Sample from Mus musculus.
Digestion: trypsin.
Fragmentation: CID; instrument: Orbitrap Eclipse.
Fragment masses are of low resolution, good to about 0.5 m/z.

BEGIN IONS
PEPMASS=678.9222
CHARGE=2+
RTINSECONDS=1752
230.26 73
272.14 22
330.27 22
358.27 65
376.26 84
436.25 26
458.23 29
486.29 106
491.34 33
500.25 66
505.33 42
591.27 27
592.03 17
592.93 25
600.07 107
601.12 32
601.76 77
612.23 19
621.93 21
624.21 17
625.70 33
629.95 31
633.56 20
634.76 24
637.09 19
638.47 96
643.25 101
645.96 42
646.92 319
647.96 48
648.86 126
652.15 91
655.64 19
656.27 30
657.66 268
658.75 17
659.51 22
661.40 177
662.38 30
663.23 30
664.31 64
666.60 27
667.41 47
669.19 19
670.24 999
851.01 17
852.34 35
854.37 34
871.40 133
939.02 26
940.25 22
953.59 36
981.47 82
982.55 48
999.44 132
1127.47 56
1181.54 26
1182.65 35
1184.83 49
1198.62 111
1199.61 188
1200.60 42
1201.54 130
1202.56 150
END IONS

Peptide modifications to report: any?
Yes, as follows: a TMT 6/10/11-plex tag on the N-terminus and a TMT 6/10/11-plex tag on K7.

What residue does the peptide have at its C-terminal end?
K, that is, lysine.

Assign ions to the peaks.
{"376.26": "y1 +K[TMT6plex]", "505.33": "y2 +E", "661.40": "y3 +R", "871.40": "y5 +PL", "436.25": "y5^2+", "999.44": "y6 +Q", "500.25": "y6^2+", "486.29": "b2 +[TMT6plex]-QQ", "852.34": "b5 +PLR", "981.47": "b6 +E", "643.25": "y3-18", "330.27": "a1", "458.23": "a2", "953.59": "a6", "670.24": "precursor-18^2+", "662.38": "y3 13C"}

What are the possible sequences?
[TMT6plex]-QQPLREK[TMT6plex] (0.95)

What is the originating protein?
Protein diaphanous homolog 1 (Diaph1, O08808), residues 101 to 107.

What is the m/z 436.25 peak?
Ion: y5^2+. m/z: 436.25. Corresponds to the last 5 residues (PLREK), charge 2+.

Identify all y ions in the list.
y1, y2, y3, y5 and y6.

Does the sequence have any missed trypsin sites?
The count is 1, after R5.